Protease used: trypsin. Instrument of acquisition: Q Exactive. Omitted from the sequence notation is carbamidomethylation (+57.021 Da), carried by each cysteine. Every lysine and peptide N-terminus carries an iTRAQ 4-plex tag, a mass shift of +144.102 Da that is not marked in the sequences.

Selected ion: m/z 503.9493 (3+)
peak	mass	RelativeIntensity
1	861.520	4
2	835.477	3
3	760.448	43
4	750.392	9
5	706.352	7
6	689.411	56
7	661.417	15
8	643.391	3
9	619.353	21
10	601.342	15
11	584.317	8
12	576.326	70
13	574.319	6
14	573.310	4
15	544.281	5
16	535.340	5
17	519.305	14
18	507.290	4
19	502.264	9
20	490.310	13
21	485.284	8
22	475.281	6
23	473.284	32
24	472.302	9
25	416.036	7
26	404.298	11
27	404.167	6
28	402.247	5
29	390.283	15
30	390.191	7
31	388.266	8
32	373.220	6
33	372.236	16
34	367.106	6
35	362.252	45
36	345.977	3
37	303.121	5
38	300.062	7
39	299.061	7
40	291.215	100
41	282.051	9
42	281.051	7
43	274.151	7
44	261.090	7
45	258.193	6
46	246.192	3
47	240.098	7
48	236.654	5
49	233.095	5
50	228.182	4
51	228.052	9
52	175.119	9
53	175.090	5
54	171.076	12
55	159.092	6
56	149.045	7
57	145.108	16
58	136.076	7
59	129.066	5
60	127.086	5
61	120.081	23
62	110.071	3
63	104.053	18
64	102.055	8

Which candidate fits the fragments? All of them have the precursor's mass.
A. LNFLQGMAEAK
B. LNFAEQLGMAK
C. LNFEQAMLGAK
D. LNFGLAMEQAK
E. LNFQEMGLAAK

Candidate D, LNFGLAMEQAK. Matched b and y fragment ions: 7 for A, 5 for B, 5 for C, 11 for D and 5 for E.

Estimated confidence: almost certain, 99%
Fragment annotation: E immonium (102.055); M immonium (104.053); F immonium (120.081); intact tag (145.108); int. ME-CO (233.095); b1 (258.193); int. ME (261.090); y1 (291.215); y2 (362.252); b2 (372.236); y3-H2O (472.302); y3-NH3 (473.284); y3 (490.310); b3 (519.305); b4 (576.326); y4-H2O (601.342); y4 (619.353); a5 (661.417); b5 (689.411); y5 (750.392); b6 (760.448)